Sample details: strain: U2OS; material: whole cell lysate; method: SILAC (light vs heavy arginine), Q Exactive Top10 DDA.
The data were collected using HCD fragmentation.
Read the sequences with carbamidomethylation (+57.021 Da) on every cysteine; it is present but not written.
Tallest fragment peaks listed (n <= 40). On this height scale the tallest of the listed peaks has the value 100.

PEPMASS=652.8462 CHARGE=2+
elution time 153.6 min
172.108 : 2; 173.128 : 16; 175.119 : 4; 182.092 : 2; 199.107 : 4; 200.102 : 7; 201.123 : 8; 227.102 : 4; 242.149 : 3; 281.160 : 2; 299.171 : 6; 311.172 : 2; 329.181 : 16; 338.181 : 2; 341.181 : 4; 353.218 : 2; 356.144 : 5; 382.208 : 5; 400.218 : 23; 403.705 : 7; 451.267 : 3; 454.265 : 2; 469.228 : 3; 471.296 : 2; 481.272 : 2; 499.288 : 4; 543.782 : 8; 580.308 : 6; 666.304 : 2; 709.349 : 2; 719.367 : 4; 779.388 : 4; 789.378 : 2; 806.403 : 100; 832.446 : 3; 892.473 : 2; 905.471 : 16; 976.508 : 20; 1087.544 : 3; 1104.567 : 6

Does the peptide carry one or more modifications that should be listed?
Nope.

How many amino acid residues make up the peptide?
11 residues long.

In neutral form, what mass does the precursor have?
From (m/z − 1.00728) × 2 we get 1303.678 Da.

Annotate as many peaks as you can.
806.403 (y6), 400.218 (b4), 976.508 (y8), 329.181 (b3), 173.128 (a2), 905.471 (y7), 543.782 (y9-H2O++), 201.123 (b2), 200.102 (internal QA), 403.705 (y6++), 1104.567 (y9), 299.171 (internal QAV), 580.308 (y4), 382.208 (b4-H2O), 356.144 (internal PEE), 199.107 (internal PE-CO), 227.102 (internal PE), 175.119 (y1), 499.288 (b5), 451.267 (y3), 469.228 (internal PEEI), 1087.544 (y9-NH3), 242.149 (internal LQ), 481.272 (b5-H2O), 311.172 (b3-H2O), 172.108 (internal QA-CO), 789.378 (y6-NH3), 338.181 (y2), 709.349 (y5)

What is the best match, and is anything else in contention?
1. SLQAVPEEIYR	99%

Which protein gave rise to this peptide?
Protein scribble homolog (SCRIB, Q14160), residues 23 to 33.